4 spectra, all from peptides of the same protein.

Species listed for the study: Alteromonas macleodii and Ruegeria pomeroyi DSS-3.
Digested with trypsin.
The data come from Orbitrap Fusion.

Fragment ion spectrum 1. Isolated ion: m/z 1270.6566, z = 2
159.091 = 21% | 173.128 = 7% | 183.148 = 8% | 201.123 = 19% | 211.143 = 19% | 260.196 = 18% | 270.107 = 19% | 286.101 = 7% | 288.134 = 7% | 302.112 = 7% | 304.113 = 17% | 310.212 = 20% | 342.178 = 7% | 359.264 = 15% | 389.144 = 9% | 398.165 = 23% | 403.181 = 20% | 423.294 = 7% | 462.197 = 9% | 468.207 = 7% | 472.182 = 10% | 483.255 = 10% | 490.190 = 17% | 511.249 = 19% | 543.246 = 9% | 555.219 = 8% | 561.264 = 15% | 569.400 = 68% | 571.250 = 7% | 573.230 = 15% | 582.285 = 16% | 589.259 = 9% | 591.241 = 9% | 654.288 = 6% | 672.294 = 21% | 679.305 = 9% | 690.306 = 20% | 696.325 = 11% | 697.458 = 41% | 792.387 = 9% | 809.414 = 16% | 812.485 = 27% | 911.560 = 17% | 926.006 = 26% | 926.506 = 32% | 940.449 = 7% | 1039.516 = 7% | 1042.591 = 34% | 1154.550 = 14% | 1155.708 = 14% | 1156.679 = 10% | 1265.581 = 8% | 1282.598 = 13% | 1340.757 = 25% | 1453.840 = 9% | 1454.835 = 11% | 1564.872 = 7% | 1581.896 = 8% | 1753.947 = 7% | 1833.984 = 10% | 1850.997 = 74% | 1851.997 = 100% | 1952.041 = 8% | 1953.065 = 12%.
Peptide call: VTSDWTPGDQLANLMVDGAPLVLK
Probability: 99%
Other possibilities: none
Interpreted peaks: y18 13C at 1851.997; y18 at 1850.997; y5 at 569.400; y7 at 697.458; y10 at 1042.591; y18^2 13C at 926.506; y8 at 812.485; y18^2 at 926.006; y13 at 1340.757; int PGDQ at 398.165; b6-18 at 672.294; imm(W) at 159.091; int PLV at 310.212; b4 at 403.181; b6 at 690.306; int PL at 211.143; int PGD at 270.107; b2 at 201.123; int PGDQL at 511.249; y2 at 260.196; int TSDW at 490.190; int TSD at 304.113; y9 at 911.560; int PGDQLA at 582.285; y3 at 359.264; a5 at 561.264; y14 13C at 1454.835; y18-17 at 1833.984; y14 at 1453.840; int SDW at 389.144; b5 at 589.259; int PL-28 at 183.148; y19 at 1952.041; y15 at 1581.896; y17 at 1753.947; y15-17 at 1564.872; int TSD-18 at 286.101; a2 at 173.128; int DW at 302.112; int PLVL at 423.294; int WT at 288.134; b5-18 at 571.250

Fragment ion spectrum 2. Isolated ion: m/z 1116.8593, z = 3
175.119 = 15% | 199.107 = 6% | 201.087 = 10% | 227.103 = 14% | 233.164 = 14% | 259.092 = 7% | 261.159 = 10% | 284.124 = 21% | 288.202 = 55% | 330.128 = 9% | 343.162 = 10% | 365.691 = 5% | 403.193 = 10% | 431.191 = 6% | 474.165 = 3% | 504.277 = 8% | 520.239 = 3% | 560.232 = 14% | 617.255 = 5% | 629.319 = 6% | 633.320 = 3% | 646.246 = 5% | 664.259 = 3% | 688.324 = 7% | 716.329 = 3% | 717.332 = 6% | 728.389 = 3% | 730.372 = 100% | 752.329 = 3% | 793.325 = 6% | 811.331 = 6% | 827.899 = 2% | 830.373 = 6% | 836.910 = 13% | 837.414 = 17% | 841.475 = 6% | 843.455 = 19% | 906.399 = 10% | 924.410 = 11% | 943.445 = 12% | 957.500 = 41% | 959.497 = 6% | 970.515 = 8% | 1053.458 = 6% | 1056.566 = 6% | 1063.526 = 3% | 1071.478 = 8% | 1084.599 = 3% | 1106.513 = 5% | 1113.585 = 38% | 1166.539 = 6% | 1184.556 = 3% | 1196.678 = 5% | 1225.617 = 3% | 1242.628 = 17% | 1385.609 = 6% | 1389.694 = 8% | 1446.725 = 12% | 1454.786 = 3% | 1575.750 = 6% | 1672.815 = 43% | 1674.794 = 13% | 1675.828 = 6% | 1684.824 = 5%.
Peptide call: FISGDMTTAFIAEEYPEGFEGVNLPETDLR
Probability: 99%
Other possibilities: none
Interpreted peaks: y6 at 730.372; y2 at 288.202; y15 at 1672.815; y8 at 957.500; y10 at 1113.585; int PEG at 284.124; y7 at 843.455; y11 at 1242.628; y15^2 13C at 837.414; y1 at 175.119; a2 at 233.164; int PE at 227.103; int PEGFE at 560.232; y15^2 at 836.910; y13 at 1446.725; b9 at 924.410; int AE at 201.087; b2 at 261.159; b9-18 at 906.399; int AEE at 330.128; y4 at 504.277; b10 at 1071.478; y12 at 1389.694; int EE at 259.092; y14 at 1575.750; int PEGF at 431.191; int PE-28 at 199.107; y9 at 1056.566; y6^2 at 365.691; int PEGFEG at 617.255; b5 at 520.239; b11 at 1184.556; b7 at 752.329; y5 at 633.320; y15-18^2 at 827.899

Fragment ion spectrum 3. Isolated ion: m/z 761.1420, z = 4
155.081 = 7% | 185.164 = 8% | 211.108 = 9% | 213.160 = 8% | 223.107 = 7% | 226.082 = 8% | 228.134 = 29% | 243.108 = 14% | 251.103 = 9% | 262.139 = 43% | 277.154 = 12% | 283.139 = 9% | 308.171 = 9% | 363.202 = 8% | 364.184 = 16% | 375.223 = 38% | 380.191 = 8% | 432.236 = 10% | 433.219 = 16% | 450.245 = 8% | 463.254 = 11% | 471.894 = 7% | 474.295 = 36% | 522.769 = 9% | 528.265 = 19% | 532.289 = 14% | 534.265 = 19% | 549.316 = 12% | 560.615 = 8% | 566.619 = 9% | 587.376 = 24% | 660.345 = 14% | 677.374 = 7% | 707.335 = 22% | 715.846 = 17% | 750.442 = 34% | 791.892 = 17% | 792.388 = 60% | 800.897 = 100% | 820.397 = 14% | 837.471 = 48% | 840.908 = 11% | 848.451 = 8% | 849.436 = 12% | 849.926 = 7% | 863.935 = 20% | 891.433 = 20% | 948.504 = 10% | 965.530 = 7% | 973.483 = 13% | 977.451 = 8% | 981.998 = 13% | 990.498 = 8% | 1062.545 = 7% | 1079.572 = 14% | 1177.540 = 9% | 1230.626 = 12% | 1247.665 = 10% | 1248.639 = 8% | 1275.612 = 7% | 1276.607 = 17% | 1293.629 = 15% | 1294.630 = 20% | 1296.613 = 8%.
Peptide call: QALHVQMADEAVHIGPPPANQSYIVIDK
Probability: 99%
Other possibilities: none
Interpreted peaks: b15^2 at 800.897; b15-17^2 at 792.388; y7 at 837.471; y2 at 262.139; y3 at 375.223; y4 at 474.295; y6 at 750.442; int VQ at 228.134; y5 at 587.376; b13-17^2 at 707.335; b12 13C at 1294.630; b15^3 at 534.265; b15-18^2 at 791.892; b12-17 at 1276.607; b13^2 at 715.846; int SYI at 364.184; b4-17 at 433.219; b12 at 1293.629; y9 at 1079.572; b6-17 at 660.345; int NQ at 243.108; b5-17 at 532.289; b19^2 at 981.998; b19-17^2 at 973.483; int YI at 277.154; b5 at 549.316; y11-17 at 1230.626; int SYIV at 463.254; b16-17^2 at 840.908; y11 at 1247.665; b4-18 at 432.236; y8-17 at 948.504; int AVH at 308.171; int PAN at 283.139; b16^3 at 566.619; int SY at 251.103; b11-17 at 1177.540; b4 at 450.245; int PPPA at 363.202; b9-17 at 977.451; int IV at 213.160; int IV-28 at 185.164; int PPAN at 380.191; b12-18 at 1275.612; y8 at 965.530; int SY-28 at 223.107; int GP at 155.081; y9-17 at 1062.545; b6 at 677.374

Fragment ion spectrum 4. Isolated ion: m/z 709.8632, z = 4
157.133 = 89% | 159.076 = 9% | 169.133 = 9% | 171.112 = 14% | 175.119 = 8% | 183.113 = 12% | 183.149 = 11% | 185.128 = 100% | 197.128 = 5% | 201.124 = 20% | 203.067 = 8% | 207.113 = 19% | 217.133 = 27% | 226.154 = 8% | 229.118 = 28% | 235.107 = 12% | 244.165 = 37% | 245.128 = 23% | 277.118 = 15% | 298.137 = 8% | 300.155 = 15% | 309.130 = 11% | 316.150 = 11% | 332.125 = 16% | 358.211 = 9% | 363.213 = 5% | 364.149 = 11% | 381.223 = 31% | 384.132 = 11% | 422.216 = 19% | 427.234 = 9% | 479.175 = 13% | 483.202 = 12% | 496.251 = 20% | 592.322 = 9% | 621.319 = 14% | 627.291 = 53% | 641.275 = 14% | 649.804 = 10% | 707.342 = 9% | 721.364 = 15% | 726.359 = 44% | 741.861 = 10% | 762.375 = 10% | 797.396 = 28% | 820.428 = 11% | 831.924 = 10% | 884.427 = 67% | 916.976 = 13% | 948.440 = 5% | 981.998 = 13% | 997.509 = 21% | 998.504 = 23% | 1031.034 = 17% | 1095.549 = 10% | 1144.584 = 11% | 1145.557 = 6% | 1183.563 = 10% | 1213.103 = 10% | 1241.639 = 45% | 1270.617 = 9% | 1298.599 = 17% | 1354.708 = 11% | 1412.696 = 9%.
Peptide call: IALDSFEVEGIGHNLPFLSAVMDHPK
Probability: 99%
Other possibilities: none
Interpreted peaks: b2 at 185.128; a2 at 157.133; y8 at 884.427; y5 at 627.291; y11 at 1241.639; y6 at 726.359; y2 at 244.165; y3 at 381.223; y7 at 797.396; int LD at 229.118; int PF-28 at 217.133; int PF at 245.128; y9 13C at 998.504; y9 at 997.509; y4 at 496.251; int LS at 201.124; int SF-28 at 207.113; int IGHN at 422.216; y19^2 at 1031.034; int FE at 277.118; int ALD at 300.155; y11^2 at 621.319; int GI at 171.112; y17^2 at 916.976; int DSFE at 479.175; int LS-18 at 183.113; int SF at 235.107; int VMDH at 483.202; y12 at 1354.708; int SFE at 364.149; int MDH at 384.132; int LDS at 316.150; int GHN at 309.130; y10 at 1144.584; y15^2 at 831.924; y20^2 at 1095.549; b14^2 at 741.861; int SA at 159.076; int LPF at 358.211; y2-18 at 226.154; int LDS-18 at 298.137; int DS at 203.067; y3-18 at 363.213

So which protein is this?
Propionyl-CoA carboxylase alpha chain (pccA, Q5LUF3, Ruegeria pomeroyi).

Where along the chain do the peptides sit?
QALHVQMADEAVHIGPPPANQSYIVIDK (38-65), IALDSFEVEGIGHNLPFLSAVMDHPK (425-450), FISGDMTTAFIAEEYPEGFEGVNLPETDLR (451-480), VTSDWTPGDQLANLMVDGAPLVLK (547-570).

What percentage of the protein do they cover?
Together they cover 108 out of 681 residues (16%).